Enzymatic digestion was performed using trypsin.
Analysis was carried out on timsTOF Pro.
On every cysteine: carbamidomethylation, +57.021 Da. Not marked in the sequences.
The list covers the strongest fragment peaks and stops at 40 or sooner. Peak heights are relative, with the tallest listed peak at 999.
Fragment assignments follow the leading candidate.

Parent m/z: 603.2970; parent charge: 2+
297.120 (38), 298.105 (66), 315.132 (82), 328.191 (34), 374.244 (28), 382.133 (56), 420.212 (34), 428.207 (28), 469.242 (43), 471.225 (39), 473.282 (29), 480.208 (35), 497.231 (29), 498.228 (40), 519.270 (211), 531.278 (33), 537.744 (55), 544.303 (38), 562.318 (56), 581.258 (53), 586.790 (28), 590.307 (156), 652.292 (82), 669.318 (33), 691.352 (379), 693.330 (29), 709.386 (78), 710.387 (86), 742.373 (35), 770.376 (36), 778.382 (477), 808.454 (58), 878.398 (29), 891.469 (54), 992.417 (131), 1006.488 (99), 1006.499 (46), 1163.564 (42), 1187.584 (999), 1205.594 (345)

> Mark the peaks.
519.27 [y4] | 590.31 [y5 +A] | 691.35 [y6 +T] | 778.38 [y7 +S] | 891.47 [y8 +L] | 1006.50 [y9 +D] | 315.13 [b3 +QAD] | 428.21 [b4 +L] | 297.12 [b3-H2O] | 298.11 [b3-NH3] | 497.23 [b5-H2O] | 498.23 [b5-NH3] | 669.32 [b7-H2O] | 1205.59 [precursor]

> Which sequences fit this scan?
QADLSTAVMNR (prob. 0.99)

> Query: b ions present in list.
b3 and b4.

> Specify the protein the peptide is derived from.
Pentapeptide repeat protein (CCNA_01967, A0A0H3C9J2), residues 65 to 75.

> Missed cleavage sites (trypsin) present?
None.